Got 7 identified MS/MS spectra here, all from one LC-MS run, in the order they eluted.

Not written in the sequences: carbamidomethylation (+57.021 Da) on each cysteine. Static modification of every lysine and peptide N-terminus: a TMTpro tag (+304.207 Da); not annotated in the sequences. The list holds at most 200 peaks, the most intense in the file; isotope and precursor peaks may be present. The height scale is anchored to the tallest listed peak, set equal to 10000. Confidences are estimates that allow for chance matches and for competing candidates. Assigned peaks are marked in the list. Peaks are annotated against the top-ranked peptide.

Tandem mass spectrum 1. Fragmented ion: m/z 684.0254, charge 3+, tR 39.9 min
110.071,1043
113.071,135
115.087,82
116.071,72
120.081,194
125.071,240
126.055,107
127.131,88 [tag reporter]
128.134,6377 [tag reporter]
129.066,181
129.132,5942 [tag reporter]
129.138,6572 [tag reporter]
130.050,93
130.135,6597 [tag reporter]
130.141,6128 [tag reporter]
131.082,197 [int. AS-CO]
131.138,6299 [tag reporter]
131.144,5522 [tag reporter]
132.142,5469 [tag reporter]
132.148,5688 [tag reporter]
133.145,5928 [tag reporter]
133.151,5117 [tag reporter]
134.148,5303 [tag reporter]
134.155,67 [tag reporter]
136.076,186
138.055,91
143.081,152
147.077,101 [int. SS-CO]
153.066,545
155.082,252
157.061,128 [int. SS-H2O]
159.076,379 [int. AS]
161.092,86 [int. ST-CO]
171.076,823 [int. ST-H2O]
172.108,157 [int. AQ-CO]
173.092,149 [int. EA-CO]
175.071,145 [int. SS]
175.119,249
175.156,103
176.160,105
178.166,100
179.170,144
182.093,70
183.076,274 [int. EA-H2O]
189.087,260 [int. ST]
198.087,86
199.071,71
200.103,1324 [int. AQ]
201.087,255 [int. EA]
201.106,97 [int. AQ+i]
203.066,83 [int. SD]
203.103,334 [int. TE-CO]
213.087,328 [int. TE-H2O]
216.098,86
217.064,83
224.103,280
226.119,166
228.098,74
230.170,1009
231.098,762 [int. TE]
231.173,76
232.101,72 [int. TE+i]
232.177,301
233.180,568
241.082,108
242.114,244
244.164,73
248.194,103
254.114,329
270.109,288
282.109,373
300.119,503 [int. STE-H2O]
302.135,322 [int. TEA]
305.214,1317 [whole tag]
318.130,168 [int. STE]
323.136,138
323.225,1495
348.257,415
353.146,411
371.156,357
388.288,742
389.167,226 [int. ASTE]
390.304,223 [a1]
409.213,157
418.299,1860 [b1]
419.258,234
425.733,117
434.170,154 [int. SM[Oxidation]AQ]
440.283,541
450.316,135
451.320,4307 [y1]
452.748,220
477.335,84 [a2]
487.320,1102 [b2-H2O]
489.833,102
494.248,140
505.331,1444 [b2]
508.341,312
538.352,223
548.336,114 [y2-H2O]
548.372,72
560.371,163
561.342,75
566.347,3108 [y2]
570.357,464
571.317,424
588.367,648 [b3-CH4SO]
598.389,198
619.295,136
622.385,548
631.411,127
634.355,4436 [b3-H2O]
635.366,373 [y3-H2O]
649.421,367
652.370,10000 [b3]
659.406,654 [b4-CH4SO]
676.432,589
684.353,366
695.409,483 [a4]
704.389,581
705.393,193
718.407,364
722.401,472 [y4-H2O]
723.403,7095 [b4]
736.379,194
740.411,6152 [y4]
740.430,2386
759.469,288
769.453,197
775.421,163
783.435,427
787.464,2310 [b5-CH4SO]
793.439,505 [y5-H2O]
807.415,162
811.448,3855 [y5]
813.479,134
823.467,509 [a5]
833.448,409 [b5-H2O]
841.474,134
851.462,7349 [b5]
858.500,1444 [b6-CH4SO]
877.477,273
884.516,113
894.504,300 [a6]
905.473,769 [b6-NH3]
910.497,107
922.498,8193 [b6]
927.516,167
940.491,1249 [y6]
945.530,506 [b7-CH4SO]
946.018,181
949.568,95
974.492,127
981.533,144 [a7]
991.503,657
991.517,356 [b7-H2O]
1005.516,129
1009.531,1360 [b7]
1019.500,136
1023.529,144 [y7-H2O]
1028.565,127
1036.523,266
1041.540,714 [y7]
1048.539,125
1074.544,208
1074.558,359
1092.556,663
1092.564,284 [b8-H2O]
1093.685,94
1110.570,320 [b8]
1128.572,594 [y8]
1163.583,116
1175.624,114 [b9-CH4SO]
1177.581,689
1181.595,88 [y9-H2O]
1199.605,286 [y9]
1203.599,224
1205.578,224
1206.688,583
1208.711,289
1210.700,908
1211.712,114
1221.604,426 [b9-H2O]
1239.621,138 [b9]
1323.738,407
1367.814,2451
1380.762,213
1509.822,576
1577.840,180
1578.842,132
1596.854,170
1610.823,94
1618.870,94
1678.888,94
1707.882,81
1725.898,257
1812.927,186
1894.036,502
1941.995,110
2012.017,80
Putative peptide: LSM[Oxidation]AQASTEASSDK 0.99
PTMs: oxidation on M3 | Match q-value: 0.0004

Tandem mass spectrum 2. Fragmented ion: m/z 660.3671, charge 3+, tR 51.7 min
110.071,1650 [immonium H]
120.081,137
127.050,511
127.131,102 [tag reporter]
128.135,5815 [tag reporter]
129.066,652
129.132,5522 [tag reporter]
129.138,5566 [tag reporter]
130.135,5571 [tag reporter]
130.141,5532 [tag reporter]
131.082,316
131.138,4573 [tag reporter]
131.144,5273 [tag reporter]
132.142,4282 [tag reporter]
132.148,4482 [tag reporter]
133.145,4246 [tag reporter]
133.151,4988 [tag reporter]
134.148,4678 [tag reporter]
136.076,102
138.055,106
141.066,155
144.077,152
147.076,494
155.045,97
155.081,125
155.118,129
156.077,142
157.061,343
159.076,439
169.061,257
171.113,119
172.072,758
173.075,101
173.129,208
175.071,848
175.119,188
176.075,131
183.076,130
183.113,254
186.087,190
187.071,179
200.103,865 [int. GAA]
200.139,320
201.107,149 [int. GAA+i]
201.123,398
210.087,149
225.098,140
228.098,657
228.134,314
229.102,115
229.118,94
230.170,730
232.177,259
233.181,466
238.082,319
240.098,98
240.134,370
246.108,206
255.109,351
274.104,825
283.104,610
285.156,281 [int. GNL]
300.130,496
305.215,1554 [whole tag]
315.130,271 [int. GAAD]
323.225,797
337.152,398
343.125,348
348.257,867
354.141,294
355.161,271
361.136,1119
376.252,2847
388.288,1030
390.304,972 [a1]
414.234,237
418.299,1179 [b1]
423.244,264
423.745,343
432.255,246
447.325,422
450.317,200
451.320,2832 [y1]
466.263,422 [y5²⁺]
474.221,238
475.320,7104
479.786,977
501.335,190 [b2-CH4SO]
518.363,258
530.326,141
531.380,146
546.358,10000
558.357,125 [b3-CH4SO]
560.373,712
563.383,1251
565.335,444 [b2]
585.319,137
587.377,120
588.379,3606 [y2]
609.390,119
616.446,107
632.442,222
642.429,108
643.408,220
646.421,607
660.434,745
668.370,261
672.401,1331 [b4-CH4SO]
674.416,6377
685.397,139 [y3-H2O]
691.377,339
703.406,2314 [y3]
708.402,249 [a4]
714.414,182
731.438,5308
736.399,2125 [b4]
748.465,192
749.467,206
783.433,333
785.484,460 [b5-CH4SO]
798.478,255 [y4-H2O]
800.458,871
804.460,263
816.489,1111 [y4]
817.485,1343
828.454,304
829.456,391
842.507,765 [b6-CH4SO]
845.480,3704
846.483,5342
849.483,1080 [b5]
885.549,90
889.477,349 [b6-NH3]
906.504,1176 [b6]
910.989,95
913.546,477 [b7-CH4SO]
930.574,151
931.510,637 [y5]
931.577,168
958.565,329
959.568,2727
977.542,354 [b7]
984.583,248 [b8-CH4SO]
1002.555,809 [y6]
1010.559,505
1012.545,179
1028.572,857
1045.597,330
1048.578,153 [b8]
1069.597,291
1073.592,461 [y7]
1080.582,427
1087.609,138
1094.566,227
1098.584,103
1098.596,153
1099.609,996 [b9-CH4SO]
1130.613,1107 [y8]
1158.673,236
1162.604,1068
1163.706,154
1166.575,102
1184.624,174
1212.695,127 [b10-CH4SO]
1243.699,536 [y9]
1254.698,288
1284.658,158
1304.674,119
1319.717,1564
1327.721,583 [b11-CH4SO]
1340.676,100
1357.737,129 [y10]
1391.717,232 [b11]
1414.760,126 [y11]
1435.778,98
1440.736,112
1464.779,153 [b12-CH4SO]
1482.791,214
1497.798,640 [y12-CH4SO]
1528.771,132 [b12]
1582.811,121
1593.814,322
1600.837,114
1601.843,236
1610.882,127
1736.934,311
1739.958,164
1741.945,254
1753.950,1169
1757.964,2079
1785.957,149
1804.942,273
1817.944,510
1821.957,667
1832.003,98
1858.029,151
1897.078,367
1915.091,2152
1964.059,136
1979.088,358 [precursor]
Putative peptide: IM[Oxidation]GNLGAADIDHK 0.99
PTMs: oxidation on M2 | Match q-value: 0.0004

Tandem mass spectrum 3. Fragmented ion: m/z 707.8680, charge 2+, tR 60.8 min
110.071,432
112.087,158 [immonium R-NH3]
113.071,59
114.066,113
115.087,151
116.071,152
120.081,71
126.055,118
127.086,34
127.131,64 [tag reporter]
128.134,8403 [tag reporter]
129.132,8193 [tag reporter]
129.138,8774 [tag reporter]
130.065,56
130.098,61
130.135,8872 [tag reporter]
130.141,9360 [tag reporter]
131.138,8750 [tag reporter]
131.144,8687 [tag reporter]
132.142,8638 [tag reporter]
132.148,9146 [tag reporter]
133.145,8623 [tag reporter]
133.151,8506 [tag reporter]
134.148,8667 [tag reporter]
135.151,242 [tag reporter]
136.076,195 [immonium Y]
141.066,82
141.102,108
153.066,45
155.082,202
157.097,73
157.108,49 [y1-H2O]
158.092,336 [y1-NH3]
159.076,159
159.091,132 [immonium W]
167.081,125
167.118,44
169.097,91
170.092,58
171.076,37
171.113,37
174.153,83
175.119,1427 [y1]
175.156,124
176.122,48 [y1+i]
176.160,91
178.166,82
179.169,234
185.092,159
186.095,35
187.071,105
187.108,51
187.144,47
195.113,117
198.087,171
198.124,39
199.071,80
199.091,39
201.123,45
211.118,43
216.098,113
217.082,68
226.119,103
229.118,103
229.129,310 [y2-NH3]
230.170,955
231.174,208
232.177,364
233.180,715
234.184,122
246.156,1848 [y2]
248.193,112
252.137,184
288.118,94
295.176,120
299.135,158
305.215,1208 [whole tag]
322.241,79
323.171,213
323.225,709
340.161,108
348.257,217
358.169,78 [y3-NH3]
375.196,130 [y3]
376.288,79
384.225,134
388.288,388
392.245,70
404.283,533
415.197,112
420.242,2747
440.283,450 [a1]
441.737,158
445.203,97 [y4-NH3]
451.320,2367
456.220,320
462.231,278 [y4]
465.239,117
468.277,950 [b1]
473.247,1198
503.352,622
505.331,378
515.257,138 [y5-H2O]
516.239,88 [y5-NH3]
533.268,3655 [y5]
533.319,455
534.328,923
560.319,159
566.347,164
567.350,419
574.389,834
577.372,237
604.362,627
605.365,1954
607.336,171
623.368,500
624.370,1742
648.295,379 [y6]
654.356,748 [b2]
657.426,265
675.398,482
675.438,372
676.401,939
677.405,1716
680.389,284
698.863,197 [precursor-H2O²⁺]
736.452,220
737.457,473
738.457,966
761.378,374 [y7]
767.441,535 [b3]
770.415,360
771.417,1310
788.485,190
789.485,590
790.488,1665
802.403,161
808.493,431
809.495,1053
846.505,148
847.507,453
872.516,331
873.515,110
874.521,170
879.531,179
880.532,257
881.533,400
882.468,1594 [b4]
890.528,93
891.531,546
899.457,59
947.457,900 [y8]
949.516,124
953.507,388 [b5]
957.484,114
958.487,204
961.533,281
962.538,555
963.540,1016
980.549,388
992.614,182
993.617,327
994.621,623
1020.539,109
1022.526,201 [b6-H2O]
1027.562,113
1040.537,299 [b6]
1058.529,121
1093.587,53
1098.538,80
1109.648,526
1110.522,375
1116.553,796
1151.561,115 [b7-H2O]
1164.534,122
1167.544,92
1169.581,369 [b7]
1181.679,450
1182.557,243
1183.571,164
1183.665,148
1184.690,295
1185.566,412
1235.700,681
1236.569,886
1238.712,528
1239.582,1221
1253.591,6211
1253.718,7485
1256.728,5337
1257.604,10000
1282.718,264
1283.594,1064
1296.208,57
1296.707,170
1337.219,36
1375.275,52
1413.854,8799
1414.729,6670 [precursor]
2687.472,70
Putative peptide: YWLDASEAR 0.90
PTMs: only the fixed ones | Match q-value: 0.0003

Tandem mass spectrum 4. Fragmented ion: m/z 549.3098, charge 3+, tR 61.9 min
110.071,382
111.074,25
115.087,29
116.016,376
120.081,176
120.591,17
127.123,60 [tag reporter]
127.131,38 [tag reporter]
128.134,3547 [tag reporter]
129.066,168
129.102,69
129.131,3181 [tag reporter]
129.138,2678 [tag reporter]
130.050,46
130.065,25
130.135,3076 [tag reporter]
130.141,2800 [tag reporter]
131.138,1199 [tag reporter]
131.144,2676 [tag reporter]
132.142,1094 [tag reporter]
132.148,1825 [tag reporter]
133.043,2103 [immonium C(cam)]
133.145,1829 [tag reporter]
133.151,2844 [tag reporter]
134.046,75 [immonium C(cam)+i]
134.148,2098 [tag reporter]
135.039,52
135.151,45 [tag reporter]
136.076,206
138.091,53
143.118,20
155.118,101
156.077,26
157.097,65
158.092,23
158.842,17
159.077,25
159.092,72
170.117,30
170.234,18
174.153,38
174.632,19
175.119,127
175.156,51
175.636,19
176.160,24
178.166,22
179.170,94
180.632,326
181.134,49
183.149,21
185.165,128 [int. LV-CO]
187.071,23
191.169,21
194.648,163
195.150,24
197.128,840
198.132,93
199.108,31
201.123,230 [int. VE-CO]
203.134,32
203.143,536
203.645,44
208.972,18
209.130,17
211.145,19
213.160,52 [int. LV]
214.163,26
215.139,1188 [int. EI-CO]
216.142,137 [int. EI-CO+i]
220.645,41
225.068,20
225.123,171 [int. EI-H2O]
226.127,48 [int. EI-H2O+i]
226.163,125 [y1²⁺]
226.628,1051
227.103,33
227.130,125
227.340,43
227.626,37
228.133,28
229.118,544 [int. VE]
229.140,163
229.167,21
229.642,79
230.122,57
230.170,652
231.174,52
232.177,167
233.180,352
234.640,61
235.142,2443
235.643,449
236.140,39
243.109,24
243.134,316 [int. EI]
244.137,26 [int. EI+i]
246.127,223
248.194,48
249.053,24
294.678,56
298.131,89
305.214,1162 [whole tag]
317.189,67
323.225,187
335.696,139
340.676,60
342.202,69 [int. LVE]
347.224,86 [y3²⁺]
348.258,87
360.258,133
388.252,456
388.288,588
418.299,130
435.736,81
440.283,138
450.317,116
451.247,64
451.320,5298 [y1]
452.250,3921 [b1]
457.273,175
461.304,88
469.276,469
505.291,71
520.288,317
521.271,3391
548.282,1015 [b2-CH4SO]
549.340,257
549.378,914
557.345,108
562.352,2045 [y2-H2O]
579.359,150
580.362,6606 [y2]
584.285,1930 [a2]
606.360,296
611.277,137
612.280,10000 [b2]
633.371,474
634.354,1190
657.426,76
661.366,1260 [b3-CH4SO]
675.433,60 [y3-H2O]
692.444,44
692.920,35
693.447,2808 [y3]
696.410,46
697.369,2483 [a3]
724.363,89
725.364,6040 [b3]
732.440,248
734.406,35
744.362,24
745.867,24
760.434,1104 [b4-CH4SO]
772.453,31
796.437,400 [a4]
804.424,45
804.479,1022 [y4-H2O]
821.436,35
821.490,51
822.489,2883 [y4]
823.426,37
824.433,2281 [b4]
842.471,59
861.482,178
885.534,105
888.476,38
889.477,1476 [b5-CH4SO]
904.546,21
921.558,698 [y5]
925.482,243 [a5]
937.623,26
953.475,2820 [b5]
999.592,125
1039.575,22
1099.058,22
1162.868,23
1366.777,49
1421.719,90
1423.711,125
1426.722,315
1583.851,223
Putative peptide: M[Oxidation]CLVEIEK 0.99
PTMs: oxidation on M1 | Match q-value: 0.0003

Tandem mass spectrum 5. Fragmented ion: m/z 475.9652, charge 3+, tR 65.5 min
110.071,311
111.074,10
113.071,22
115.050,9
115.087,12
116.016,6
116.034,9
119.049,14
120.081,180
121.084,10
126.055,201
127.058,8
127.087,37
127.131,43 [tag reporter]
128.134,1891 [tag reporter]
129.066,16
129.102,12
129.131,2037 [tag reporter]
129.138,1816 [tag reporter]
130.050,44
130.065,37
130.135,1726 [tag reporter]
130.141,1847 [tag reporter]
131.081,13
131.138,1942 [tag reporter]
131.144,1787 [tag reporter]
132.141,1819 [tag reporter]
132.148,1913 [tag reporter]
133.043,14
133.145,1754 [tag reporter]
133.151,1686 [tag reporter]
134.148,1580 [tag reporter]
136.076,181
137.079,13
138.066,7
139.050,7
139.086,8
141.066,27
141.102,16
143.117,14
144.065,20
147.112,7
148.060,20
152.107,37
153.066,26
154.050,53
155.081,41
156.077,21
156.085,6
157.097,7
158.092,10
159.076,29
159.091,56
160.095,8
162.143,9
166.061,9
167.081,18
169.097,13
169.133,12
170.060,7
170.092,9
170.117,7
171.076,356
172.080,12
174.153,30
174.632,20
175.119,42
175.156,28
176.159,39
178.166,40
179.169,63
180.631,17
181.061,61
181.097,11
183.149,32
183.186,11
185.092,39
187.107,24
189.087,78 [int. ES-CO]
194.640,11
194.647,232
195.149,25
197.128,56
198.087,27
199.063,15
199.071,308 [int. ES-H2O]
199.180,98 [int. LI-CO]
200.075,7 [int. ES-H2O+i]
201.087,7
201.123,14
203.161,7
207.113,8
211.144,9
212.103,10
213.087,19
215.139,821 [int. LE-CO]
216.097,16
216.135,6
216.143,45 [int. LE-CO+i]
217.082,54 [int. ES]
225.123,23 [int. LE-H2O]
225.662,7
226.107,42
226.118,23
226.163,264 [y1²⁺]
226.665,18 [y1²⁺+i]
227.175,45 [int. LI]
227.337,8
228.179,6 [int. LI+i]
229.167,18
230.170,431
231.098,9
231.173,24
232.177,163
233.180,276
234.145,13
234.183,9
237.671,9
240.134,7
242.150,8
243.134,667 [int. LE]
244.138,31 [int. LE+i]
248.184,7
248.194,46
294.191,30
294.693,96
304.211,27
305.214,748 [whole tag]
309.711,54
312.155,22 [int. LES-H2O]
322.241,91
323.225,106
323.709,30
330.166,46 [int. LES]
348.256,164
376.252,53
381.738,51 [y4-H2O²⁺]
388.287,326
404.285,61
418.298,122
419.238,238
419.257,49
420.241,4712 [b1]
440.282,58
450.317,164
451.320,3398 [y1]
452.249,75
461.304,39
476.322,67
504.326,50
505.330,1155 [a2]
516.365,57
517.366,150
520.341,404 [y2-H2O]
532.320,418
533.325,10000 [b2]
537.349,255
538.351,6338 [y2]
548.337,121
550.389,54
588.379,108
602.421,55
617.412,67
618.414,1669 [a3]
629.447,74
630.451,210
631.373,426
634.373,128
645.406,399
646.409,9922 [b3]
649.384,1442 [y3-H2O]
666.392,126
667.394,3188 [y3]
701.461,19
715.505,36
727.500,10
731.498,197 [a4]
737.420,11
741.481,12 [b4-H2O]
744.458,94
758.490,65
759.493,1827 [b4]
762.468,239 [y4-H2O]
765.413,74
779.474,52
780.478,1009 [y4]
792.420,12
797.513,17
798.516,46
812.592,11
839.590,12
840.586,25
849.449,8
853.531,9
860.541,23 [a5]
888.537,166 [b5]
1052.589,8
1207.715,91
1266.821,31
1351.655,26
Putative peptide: DLILESK 0.99
PTMs: only the fixed ones | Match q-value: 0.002

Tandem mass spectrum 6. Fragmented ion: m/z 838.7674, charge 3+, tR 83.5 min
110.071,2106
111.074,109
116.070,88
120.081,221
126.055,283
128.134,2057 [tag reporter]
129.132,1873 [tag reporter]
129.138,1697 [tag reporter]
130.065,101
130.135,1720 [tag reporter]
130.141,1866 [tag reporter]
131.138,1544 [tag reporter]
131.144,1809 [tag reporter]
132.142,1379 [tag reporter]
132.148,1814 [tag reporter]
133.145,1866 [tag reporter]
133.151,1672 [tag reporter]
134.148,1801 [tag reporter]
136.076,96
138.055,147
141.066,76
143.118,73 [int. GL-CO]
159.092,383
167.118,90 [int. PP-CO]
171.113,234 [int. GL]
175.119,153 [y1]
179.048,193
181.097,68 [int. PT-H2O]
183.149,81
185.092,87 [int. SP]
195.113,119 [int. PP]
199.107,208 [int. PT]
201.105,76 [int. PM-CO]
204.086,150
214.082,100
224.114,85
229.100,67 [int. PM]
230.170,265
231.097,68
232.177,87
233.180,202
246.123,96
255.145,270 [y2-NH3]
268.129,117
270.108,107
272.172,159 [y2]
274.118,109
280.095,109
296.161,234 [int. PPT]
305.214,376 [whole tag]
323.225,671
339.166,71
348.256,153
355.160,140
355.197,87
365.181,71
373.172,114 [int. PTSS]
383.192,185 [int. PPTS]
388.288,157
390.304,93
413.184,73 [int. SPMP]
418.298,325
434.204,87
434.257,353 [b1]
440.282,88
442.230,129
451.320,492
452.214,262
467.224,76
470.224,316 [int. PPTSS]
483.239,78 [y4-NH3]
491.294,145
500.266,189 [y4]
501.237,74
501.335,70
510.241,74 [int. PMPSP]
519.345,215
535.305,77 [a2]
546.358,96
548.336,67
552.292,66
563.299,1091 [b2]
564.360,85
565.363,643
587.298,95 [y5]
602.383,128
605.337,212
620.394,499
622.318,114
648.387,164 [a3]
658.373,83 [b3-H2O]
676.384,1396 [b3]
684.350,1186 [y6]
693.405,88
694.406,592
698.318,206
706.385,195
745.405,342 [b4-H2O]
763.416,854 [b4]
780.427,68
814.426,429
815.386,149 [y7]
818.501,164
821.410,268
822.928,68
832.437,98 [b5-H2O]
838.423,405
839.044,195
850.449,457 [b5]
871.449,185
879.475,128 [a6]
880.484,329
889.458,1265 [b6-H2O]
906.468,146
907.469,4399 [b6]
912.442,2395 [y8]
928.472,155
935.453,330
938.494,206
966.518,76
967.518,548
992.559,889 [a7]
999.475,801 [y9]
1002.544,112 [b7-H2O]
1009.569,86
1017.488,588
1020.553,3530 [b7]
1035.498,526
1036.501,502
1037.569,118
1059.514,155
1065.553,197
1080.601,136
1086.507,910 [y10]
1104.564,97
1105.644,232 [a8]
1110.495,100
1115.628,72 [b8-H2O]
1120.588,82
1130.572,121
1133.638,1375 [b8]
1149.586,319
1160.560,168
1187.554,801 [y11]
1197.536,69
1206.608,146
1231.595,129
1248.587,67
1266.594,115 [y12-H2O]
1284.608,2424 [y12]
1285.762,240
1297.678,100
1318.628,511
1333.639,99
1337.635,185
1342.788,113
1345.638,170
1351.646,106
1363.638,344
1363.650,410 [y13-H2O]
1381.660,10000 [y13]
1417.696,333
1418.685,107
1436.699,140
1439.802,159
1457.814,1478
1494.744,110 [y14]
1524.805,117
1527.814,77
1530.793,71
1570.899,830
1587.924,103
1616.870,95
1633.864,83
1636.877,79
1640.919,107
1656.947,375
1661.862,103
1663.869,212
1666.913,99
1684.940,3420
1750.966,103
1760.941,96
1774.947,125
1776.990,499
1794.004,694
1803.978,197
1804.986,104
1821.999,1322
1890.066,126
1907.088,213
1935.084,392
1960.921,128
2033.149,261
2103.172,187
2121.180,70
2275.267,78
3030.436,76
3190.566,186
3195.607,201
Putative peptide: EELSSGLLPPTSSPMPSPMPR 0.99
PTMs: only the fixed ones | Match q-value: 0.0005

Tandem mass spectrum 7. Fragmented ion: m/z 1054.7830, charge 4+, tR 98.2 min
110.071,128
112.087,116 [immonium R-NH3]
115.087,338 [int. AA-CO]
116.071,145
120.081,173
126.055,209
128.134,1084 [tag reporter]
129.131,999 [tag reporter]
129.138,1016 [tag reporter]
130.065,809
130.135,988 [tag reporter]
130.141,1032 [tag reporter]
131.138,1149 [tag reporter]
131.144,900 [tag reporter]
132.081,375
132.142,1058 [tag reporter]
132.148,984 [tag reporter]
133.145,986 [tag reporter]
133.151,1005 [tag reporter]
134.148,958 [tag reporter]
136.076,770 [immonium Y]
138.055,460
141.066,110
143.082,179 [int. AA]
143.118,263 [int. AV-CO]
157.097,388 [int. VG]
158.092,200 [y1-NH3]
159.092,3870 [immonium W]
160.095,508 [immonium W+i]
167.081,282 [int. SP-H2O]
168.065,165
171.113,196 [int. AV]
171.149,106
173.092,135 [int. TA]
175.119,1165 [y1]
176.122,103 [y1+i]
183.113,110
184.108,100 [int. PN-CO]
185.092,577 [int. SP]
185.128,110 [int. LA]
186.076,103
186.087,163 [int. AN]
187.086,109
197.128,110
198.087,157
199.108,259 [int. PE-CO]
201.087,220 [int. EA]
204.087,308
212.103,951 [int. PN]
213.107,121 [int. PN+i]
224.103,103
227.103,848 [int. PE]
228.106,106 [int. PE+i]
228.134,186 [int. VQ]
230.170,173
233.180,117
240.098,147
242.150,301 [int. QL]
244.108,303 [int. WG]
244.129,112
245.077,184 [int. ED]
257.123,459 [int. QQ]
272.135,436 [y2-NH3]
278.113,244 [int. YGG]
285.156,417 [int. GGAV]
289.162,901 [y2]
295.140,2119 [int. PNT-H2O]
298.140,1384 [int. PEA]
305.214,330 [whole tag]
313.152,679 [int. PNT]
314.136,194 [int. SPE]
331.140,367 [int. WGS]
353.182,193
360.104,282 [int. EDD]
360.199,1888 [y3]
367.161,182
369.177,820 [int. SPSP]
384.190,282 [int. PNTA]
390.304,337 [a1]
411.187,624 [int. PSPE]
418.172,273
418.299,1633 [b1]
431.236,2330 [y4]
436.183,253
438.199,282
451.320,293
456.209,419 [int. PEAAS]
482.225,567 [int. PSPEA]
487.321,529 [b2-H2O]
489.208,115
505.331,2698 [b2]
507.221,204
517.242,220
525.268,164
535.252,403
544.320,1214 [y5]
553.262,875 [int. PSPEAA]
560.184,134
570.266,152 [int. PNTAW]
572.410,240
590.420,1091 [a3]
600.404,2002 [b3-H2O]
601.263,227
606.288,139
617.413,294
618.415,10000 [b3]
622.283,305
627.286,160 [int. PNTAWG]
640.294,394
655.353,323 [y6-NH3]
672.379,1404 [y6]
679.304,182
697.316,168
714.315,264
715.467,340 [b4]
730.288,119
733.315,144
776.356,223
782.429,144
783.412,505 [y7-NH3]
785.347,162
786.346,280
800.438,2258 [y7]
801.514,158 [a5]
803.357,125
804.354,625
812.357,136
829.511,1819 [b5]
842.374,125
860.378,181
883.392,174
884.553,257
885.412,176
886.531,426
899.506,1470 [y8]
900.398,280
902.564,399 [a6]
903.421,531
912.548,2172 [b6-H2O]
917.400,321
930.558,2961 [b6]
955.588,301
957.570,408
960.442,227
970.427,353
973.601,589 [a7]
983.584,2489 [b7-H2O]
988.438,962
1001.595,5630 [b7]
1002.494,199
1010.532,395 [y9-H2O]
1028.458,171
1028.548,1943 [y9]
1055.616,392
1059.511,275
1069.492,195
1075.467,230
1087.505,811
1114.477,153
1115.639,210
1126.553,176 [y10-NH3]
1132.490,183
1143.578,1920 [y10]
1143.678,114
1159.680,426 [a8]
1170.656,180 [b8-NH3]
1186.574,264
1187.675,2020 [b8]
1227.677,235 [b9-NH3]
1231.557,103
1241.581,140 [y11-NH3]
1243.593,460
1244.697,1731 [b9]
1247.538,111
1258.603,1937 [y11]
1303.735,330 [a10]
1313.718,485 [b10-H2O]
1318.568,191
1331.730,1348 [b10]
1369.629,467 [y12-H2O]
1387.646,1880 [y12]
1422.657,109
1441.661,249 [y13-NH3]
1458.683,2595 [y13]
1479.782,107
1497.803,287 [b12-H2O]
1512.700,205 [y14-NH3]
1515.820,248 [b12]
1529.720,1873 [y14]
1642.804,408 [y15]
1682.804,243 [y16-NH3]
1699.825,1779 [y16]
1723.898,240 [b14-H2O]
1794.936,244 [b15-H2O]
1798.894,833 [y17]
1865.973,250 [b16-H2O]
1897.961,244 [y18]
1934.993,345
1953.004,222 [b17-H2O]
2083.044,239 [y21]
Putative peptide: LSLPNTAWGSPSPEAASYGGAVVGLAAEDDEVQQLAANR 0.99
PTMs: only the fixed ones | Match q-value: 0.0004

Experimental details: The sample was obtained from Rattus norvegicus. The sample: material: hippocampus; time: aged (70 weeks old at start); tmt mix: ethanol gavage and water gavage rats; fraction: 2. Proteolytic enzyme: trypsin. Measured on Q Exactive HF.